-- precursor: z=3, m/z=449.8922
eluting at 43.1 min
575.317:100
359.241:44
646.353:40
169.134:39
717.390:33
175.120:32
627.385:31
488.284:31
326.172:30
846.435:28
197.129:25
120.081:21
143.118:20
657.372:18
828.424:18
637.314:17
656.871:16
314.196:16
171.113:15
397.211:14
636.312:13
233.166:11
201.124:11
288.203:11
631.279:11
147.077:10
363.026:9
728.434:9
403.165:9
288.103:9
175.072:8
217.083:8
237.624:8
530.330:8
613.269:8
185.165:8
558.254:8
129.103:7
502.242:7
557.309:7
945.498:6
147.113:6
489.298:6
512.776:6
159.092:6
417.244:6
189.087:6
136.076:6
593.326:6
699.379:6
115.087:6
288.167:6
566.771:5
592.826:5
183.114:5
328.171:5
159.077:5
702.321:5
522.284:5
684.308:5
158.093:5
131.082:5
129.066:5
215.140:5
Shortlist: {"SSMPVEAASEALR": "confident, 99%"}
Calculated mass: 1346.6500 Da | Matched intensity: 63% | Bond coverage: 10 of 12 | Observed mass: 1346.655 Da
Identified fragments: 131.082 [internal-AS-CO], 147.077 [a2], 158.093 [y1-NH3], 159.077 [internal-AS], 169.134 [internal-PV-CO], 175.072 [b2], 175.120 [y1], 189.087 [internal-SE-CO], 197.129 [internal-PV], 217.083 [internal-SE], 288.103 [b3-H2O], 288.203 [y2], 326.172 [internal-PVE], 328.171 [internal-MPV], 359.241 [y3], 397.211 [internal-PVEA], 403.165 [b4], 488.284 [y4], 512.776 [y10-H2O^2], 557.309 [y5-H2O], 575.317 [y5], 613.269 [b6-H2O], 631.279 [b6], 646.353 [y6], 684.308 [b7-H2O], 699.379 [y7-H2O], 702.321 [b7], 717.390 [y7], 828.424 [y8-H2O], 846.435 [y8], 945.498 [y9]

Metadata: The sample analysed here came from Homo sapiens. Enzymatic digestion was performed using trypsin. Fragmented by HCD.